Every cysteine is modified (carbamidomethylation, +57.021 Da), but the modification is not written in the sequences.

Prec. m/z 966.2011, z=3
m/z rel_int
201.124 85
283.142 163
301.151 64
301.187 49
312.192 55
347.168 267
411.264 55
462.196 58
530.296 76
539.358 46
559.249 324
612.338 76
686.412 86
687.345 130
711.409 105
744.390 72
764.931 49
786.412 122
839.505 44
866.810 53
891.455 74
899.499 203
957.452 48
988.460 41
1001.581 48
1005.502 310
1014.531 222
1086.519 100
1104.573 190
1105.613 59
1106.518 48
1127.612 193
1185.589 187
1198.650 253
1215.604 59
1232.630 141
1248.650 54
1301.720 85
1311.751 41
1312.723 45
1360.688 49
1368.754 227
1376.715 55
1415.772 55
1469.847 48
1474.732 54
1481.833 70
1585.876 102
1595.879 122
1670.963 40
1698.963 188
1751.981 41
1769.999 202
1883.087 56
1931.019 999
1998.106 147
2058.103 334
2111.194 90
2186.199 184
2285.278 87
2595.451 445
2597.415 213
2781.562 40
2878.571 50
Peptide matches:
* DGKPTLVKPEHVNLGLAIDLVKPN[+0.9840]GDR	firm, 99%
Calculated monoisotopic mass: 2895.5818 Da
Error: -0.1 ppm
Protein: Multifunctional 2-oxoglutarate metabolism enzyme (kgd, A0ABY3YYC2)
Residues: 245-271
Protein's organism: Streptomyces rimosus
Precursor neutral mass: 2895.581 Da
Order not fixed by the main ion series: G2-K3, P4-L6, P9-V12, G25-R27
What each peak is:
283.142	b3-H2O
301.151	b3
312.192	internal-PTL
347.168	y3
411.264	internal-PTLV
462.196	y4
539.358	internal-PTLVK
559.249	y5
612.338	b6
687.345	y6
711.409	b7
764.931	b14++
786.412	y7
839.505	b8
899.499	y8
1014.531	y9
1127.612	y10
1198.650	y11
1301.720	b12
1368.754	y13
1415.772	b13
1481.833	y14
1585.876	b15
1595.879	y15
1670.963	a16
1698.963	b16
1751.981	b17-H2O
1769.999	b17
1883.087	b18
1998.106	b19
2058.103	y19
2111.194	b20
2186.199	y20
2285.278	y21
2781.562	y26

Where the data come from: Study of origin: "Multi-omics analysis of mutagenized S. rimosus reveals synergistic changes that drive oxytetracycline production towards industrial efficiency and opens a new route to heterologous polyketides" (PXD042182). Taxon: Streptomyces rimosus subsp. rimosus. Recorded for this sample: material: cells. The peptides result from digestion with trypsin. Recorded on Q Exactive HF. These are deconvoluted peaks, so an ion of higher charge, the precursor included, can appear at its 1+ m/z.